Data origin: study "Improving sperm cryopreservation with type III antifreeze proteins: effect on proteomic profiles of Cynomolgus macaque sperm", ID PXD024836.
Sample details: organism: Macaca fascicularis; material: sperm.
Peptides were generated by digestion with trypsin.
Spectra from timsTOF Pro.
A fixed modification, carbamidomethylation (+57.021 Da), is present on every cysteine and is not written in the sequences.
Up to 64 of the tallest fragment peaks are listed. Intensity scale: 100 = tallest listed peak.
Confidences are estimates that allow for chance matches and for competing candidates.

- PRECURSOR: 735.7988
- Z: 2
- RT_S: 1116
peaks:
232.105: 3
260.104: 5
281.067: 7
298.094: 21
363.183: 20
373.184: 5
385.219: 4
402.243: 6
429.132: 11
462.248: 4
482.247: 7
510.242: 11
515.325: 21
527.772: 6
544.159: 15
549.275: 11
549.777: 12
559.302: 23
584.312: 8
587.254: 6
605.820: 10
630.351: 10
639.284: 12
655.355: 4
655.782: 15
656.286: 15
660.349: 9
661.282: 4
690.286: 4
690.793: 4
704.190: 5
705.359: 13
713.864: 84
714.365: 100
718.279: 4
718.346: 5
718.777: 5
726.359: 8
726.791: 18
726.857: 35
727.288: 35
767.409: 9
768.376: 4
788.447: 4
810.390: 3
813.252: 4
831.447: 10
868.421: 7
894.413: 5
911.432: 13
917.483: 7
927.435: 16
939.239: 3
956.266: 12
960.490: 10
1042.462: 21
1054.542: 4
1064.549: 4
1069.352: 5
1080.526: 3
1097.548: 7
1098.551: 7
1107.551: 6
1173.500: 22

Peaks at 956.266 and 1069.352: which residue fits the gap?
Observed 113.086, residue mass 113.084, matched to leucine or isoleucine (L/I).

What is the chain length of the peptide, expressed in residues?
11 residues in total.

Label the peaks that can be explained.
* 402.243 = y3+ +LNR
* 515.325 = y4+ +L
* 630.351 = y5+ +D
* 767.409 = y6+ +H
* 927.435 = y7+ +C
* 1042.462 = y8+ +D
* 1173.500 = y9+ +M
* 587.254 = y9++
* 655.782 = y10++ +H
* 298.094 = b2+ +CH
* 429.132 = b3+ +M
* 544.159 = b4+ +D
* 704.190 = b5+ +C
* 956.266 = b7+ +HD
* 1069.352 = b8+ +L
* 385.219 = y3-NH3+
* 726.791 = prec-H2O++
* 727.288 = prec-NH3++
* 656.286 = y10++ M+1

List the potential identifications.
CHMDCHDLLNR 99%

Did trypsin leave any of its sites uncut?
No.

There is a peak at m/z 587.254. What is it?
The peak at m/z 587.254 belongs to y9++, i.e. the last 9 residues (MDCHDLLNR), charge 2+.